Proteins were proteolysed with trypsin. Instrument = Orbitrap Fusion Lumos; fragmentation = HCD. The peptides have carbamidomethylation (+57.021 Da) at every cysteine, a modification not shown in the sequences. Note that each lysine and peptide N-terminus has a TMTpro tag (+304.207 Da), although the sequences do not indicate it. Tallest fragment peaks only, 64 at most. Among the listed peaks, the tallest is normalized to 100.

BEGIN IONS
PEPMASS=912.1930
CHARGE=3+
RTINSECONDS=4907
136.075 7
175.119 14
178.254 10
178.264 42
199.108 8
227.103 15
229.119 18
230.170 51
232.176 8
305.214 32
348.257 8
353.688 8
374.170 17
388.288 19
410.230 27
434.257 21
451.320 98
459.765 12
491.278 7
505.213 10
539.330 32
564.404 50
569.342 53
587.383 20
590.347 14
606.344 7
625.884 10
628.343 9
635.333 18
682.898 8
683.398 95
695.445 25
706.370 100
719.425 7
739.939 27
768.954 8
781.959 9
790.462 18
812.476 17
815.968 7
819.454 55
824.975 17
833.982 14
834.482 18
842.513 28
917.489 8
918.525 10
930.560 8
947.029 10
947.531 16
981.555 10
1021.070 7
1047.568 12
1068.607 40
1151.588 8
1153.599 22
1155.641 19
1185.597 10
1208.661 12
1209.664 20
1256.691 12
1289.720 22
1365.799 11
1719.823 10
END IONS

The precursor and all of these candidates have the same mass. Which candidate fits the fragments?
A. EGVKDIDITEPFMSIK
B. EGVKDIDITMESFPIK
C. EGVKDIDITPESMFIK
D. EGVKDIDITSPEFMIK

D fits best. Matched b and y fragment ions: 13 for A, 13 for B, 15 for C and 18 for D.

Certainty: 99%
Assignments: int PE-CO (199.108); int PE (227.103); int DI (229.119); intact tag (305.214); int PEF (374.170); b1 (434.257); y1 (451.320); b2 (491.278); int PEFM (505.213); y2 (564.404); b5++ (569.342); b3 (590.347); b6++ (625.884); b7++ (683.398); y3 (695.445); b8++ (739.939); b9++ (790.462); b10-H2O++ (824.975); b10++ (833.982); b10++ isotope (834.482); y4 (842.513); b12++ (947.029); b12++ isotope (947.531); y6 (1068.607); y7 (1155.641); y8 (1256.691); b7 (1365.799)